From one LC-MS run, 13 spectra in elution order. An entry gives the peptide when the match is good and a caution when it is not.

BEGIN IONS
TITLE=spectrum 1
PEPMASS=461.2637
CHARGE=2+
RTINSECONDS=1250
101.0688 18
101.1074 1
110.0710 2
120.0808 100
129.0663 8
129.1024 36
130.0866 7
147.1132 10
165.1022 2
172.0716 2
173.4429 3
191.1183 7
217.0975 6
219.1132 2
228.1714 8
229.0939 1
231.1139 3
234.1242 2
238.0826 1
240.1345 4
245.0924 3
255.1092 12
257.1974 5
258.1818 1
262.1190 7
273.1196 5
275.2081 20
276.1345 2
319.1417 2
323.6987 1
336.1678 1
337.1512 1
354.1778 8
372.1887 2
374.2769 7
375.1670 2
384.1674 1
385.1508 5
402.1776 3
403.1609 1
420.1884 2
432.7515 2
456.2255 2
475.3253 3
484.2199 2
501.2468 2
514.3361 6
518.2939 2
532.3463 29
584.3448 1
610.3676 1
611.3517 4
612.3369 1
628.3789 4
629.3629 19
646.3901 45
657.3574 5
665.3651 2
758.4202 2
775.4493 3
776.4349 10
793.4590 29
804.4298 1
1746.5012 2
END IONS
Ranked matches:
1. GAFNGTVKK: 99%
Modified residues: none; Bonds covered: 8 of 8; Order not fixed by the main ion series: none
Fragment assignments:
120.0808  imm. F
646.3901  y6
129.1024  y1-H2O
532.3463  y5
793.4590  y7
275.2081  y2
629.3629  y6-NH3
255.1092  internal NGT-H2O
776.4349  y7-NH3
147.1132  y1
129.0663  b2
228.1714  internal VK
130.0866  y1-NH3
262.1190  internal FN
374.2769  y3
191.1183  internal AF-CO
514.3361  y5-H2O
273.1196  internal NGT
257.1974  y2-H2O
628.3789  y6-H2O
775.4493  y7-H2O
475.3253  y4
172.0716  internal NG
319.1417  internal FNG
420.1884  internal FNGT
219.1132  internal AF
372.1887  internal NGTV
432.7515  y8++
234.1242  internal FN-CO
276.1345  b3
323.6987  y6++
258.1818  y2-NH3
101.1074  imm. K

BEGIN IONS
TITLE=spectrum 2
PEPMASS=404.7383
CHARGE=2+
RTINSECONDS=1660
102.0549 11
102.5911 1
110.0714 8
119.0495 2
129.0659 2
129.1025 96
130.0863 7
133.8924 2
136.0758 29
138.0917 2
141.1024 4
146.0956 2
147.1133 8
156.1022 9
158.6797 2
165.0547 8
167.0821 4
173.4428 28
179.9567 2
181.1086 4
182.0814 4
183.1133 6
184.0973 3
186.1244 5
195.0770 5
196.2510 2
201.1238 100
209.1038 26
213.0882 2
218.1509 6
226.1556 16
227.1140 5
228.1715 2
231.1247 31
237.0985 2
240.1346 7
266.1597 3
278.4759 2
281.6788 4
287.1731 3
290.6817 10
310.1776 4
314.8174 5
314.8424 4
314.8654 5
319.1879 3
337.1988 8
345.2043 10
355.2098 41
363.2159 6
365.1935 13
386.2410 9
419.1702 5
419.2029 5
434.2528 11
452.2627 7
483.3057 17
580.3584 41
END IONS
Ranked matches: not identified

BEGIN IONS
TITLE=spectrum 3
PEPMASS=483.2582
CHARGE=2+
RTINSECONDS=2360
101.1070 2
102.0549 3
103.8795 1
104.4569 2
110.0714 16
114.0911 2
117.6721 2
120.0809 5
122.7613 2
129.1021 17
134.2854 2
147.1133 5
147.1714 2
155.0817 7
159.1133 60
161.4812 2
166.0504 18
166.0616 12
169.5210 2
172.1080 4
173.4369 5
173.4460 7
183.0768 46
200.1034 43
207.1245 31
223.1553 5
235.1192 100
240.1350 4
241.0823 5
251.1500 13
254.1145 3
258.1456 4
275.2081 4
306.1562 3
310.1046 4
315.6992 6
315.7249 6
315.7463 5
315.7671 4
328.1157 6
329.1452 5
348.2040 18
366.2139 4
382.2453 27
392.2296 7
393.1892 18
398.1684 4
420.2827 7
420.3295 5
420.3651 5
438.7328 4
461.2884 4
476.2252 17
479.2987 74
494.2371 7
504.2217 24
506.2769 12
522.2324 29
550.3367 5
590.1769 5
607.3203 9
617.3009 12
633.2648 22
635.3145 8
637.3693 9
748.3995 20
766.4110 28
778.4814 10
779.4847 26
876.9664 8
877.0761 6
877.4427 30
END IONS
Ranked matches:
1. AQESAPHLL: 98%
Modified residues: none; Bonds covered: 5 of 8; Order not fixed by the main ion series: A1-Q2, H7-L9
Fragment assignments:
479.2987  y4
183.0768  b2-NH3
200.1034  b2
877.4427  y8-NH3
766.4110  y7
382.2453  y3
748.3995  y7-H2O
348.2040  internal PHL
393.1892  internal SAPH
110.0714  imm. H
637.3693  y6
329.1452  b3
550.3367  y5
172.1080  a2
438.7328  y8-H2O++
461.2884  y4-H2O
398.1684  b4-H2O
306.1562  internal APH
102.0549  imm. E
114.0911  y1-H2O

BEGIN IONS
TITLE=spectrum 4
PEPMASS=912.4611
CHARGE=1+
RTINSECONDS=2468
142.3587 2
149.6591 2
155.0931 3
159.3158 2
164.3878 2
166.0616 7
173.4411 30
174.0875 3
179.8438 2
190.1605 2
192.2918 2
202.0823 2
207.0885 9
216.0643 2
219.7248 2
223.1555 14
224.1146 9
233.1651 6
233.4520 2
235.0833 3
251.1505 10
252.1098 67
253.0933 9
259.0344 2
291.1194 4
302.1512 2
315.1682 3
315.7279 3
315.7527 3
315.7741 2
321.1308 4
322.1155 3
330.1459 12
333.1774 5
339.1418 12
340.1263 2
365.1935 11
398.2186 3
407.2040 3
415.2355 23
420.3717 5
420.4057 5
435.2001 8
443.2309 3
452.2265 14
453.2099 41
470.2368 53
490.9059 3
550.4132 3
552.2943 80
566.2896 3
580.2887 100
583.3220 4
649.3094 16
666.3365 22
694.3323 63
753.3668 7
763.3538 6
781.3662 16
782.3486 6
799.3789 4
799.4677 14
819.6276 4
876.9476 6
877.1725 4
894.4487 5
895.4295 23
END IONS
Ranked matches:
1. (-17.03)-QAFIHNSL: 90%
Modified residues: cyclisation to pyroglutamate on the N-terminus; Bonds covered: 5 of 7; Order not fixed by the main ion series: Q1-F3
Fragment assignments:
580.2887  b5
552.2943  a5
252.1098  internal HN
694.3323  b6
470.2368  y4
453.2099  y4-NH3
895.4295  prec-NH3
415.2355  a4
666.3365  a6
781.3662  b7
223.1555  internal IH-CO
452.2265  y4-H2O
330.1459  b3
339.1418  internal HNS
365.1935  internal IHN
251.1505  internal IH
224.1146  internal HN-CO
753.3668  a7
763.3538  b7-H2O
894.4487  prec-H2O
333.1774  y3
583.3220  y5
321.1308  internal HNS-H2O
566.2896  y5-NH3
315.1682  y3-H2O
443.2309  b4
174.0875  internal NS-CO
398.2186  internal FIH
202.0823  internal NS
302.1512  a3

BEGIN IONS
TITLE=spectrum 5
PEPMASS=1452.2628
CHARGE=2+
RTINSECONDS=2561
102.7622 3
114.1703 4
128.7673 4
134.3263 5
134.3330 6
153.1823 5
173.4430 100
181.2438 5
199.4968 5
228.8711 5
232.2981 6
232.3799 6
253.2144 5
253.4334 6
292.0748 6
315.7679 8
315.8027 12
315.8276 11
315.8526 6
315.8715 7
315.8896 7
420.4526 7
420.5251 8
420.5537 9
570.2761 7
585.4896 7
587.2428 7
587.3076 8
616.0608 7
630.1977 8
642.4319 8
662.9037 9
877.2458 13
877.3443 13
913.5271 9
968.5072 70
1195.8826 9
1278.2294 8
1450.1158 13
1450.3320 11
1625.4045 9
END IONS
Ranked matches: no confident match

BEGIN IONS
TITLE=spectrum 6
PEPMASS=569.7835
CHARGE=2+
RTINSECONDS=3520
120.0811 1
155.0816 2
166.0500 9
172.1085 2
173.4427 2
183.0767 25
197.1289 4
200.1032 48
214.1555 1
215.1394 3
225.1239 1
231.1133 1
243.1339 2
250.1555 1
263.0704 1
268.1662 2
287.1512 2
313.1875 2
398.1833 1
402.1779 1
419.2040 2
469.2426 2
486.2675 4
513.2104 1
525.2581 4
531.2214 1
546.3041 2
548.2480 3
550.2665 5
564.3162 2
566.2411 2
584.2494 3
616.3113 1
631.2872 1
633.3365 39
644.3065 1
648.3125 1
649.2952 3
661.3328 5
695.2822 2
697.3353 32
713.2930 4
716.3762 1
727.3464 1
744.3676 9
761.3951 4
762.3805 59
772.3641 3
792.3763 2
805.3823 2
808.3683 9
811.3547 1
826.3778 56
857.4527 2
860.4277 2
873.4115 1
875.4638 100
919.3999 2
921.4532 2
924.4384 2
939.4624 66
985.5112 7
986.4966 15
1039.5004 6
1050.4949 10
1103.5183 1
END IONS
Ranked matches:
1. AQIEFRDM(+15.99)L: 99%
Modified residues: oxidation on M8; Bonds covered: 5 of 8; Order not fixed by the main ion series: A1-Q2, R6-D7, M8-L9
Fragment assignments:
875.4638  y7-CH4SO
939.4624  y7
762.3805  y6-CH4SO
826.3778  y6
200.1032  b2
633.3365  y5-CH4SO
697.3353  y5
183.0767  b2-NH3
1050.4949  y8-NH3
808.3683  y6-H2O
550.2665  y4
486.2675  y4-CH4SO
525.2581  y8-H2O++
215.1394  y2-CH4SO
548.2480  internal EFRD
172.1085  a2
243.1339  internal IE
313.1875  b3
419.2040  internal FRD
860.4277  b7
546.3041  internal IEFR
566.2411  internal FRDM(+15.99)
921.4532  y7-H2O
263.0704  internal DM(+15.99)
120.0811  imm. F
225.1239  internal IE-H2O

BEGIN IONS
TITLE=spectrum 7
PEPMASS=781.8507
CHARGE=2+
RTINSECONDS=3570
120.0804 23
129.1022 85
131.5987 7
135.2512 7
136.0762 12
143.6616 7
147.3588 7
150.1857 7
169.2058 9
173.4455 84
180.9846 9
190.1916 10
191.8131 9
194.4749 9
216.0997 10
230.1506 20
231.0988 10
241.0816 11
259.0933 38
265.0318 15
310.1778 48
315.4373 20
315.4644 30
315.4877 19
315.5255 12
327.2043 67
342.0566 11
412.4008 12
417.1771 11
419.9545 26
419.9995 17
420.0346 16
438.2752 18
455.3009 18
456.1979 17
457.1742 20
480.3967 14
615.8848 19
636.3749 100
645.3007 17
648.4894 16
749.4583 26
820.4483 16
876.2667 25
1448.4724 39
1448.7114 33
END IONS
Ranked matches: no peptide assigned

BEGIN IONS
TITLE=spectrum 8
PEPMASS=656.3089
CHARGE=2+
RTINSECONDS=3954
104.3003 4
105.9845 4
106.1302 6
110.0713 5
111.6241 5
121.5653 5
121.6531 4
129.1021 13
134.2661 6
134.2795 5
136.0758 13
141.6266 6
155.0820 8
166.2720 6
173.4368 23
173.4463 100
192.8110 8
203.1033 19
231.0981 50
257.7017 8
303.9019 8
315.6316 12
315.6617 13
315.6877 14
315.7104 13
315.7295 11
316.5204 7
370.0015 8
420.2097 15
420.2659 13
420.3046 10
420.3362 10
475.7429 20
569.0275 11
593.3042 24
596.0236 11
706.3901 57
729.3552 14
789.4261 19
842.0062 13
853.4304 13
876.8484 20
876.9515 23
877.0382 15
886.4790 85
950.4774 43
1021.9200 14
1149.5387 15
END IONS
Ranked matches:
1. TEMPM(+15.99)IGDRVF: 98%
Modified residues: oxidation on M5; Bonds covered: 5 of 10; Order not fixed by the main ion series: T1-E2, G7-F11
Fragment assignments:
886.4790  y8-CH4SO
706.3901  y6
231.0981  b2
950.4774  y8
593.3042  y5
475.7429  y8++
203.1033  a2
789.4261  y7-CH4SO
853.4304  y7

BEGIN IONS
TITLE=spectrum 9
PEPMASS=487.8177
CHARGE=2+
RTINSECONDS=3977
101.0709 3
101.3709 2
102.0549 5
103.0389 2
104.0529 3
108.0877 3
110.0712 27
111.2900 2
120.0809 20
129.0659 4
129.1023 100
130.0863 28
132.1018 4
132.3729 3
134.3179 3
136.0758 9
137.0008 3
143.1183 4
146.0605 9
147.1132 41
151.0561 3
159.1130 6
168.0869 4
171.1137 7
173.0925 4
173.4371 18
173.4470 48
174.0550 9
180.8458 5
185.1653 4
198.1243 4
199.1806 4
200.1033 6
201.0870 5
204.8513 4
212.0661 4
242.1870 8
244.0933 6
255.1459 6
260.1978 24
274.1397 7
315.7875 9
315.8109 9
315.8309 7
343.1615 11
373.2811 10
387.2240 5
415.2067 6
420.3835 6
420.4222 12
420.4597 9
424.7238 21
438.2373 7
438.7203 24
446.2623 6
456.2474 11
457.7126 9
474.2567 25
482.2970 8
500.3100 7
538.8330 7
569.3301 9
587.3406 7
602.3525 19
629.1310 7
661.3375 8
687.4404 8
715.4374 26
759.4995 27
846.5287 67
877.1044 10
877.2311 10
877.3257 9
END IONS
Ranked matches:
1. VLSSSKLIK: 45%
2. ATTLSKLKL: 30%
Fragment assignments for the first candidate:
129.1023  y1-H2O
147.1132  y1
130.0863  y1-NH3
715.4374  b7
474.2567  b5
260.1978  y2
602.3525  b6
456.2474  b5-H2O
373.2811  y3
242.1870  y2-H2O
687.4404  a7
446.2623  a5
387.2240  b4
185.1653  a2

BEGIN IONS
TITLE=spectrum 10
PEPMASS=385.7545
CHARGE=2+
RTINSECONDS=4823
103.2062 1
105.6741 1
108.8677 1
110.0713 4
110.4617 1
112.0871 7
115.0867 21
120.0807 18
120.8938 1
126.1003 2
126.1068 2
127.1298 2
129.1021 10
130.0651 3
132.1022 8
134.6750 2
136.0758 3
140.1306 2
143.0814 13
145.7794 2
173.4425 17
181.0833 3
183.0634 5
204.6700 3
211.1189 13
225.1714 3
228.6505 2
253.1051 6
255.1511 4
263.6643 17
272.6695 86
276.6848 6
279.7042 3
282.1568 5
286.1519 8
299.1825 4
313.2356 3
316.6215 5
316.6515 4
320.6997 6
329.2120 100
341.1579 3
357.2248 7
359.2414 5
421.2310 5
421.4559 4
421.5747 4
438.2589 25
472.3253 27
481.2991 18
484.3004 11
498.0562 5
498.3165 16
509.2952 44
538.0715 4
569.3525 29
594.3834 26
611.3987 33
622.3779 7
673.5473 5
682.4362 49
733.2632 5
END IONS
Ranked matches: no reliable match

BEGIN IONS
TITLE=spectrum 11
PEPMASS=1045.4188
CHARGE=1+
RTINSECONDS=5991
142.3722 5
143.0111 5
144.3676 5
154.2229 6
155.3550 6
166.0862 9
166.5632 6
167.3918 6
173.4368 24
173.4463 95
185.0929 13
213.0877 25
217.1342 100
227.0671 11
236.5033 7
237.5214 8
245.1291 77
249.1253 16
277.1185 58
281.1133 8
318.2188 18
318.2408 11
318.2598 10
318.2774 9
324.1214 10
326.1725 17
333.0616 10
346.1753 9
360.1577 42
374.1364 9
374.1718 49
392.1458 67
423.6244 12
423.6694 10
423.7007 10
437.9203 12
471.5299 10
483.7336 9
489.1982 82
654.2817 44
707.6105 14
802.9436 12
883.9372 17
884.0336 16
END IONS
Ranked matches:
1. FEDPFEDF: 90%
Modified residues: none; Bonds covered: 5 of 7; Order not fixed by the main ion series: F1-E2, F5-E6
Fragment assignments:
489.1982  b4
392.1458  b3
277.1185  b2
374.1718  internal PFE
654.2817  y5
360.1577  internal DPF
249.1253  a2
166.0862  y1
281.1133  y2

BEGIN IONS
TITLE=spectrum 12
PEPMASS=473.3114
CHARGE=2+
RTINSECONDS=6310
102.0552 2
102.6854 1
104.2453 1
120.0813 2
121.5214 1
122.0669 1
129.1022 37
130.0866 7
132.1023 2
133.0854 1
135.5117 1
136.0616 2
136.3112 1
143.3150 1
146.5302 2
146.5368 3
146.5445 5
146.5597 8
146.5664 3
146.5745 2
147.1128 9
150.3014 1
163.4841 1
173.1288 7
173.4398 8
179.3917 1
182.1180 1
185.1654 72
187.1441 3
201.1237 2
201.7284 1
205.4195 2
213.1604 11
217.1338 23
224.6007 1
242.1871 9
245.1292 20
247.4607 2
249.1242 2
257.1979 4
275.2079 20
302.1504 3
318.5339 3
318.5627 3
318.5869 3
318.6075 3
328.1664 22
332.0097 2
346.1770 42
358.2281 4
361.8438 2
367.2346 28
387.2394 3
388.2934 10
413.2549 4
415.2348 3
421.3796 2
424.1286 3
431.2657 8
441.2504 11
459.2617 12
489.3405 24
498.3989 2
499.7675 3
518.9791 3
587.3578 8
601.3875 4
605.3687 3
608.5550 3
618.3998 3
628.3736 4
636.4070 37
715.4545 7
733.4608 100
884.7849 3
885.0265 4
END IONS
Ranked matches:
1. VIPFTIKK: 98%
Modified residues: none; Bonds covered: 6 of 7; Order not fixed by the main ion series: V1-I2
Fragment assignments:
733.4608  y6
185.1654  a2
346.1770  internal PFT
129.1022  y1-H2O
636.4070  y5
367.2346  y6++
489.3405  y4
217.1338  internal PF-CO
328.1664  internal PFT-H2O
275.2079  y2
245.1292  internal PF
459.2617  internal IPFT
213.1604  b2
388.2934  y3
242.1871  internal IK
147.1128  y1
587.3578  internal PFTIK
715.4545  y6-H2O
130.0866  y1-NH3
257.1979  y2-H2O
358.2281  y6-H2O++
618.3998  y5-H2O
249.1242  internal FT
120.0813  imm. F

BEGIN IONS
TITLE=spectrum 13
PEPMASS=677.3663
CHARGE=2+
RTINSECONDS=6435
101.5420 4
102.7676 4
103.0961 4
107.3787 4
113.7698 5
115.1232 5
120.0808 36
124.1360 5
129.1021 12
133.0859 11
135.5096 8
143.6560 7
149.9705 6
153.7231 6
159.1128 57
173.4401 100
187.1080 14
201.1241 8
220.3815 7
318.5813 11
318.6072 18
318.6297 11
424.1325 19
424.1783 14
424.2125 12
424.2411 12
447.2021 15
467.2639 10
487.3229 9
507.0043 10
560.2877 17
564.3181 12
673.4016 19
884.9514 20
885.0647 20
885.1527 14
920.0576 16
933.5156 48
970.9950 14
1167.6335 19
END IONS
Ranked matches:
1. SVFSPYWLINK: 85%
Modified residues: none; Bonds covered: 4 of 10; Order not fixed by the main ion series: S1-V2, F3-S4, P5-Y6, L8-K11
Fragment assignments:
159.1128  a2
933.5156  y7
120.0808  imm. F
673.4016  y5
1167.6335  y9
560.2877  internal PYWL
447.2021  internal PYW
187.1080  b2
129.1021  y1-H2O
467.2639  y7++
487.3229  y4

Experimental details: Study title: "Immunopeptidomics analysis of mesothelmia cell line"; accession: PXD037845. The analysed material came from Homo sapiens. No enzymatic digestion preceded the measurement of these peptides. For these measurements the instrument was Orbitrap Fusion.